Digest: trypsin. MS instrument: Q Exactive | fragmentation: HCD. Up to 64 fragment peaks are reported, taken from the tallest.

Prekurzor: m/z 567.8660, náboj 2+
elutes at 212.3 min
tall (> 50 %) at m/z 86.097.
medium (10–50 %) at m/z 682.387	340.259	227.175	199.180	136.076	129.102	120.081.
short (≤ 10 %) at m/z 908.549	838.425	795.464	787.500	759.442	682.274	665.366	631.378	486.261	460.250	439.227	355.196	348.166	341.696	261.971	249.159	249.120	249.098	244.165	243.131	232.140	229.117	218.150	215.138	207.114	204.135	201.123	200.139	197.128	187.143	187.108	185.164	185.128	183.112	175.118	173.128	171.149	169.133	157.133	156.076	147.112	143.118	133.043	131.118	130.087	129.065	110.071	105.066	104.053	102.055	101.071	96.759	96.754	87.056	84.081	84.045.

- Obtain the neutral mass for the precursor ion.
  1133.717 Da, obtained as 2 × (m/z − 1.00728).

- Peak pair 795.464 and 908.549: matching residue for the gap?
  The separation is 113.085, consistent with leucine or isoleucine (L/I) at residue mass 113.084.

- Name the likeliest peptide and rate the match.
  LLLLPVNQPK, high

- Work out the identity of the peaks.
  {"Imm-Q-NH3": 84.045, "Imm-K-NH3": 84.081, "Imm-L/I": 86.097, "Imm-N": 87.056, "Imm-Q": 101.071, "y1-H2O": 129.102, "y1-NH3": 130.087, "y1": 147.112, "int. PV-CO": 169.133, "int. PV": 197.128, "a2": 199.180, "b2": 227.175, "y2": 244.165, "b3": 340.259, "y6++": 341.696, "y3-NH3": 355.196, "int. PVNQ": 439.227, "y4": 486.261, "y6-NH3": 665.366, "y6": 682.387, "y7": 795.464, "y8": 908.549}

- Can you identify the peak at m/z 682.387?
  The identity of the m/z 682.387 peak is y6: the last 6 residues (PVNQPK), charge 1+.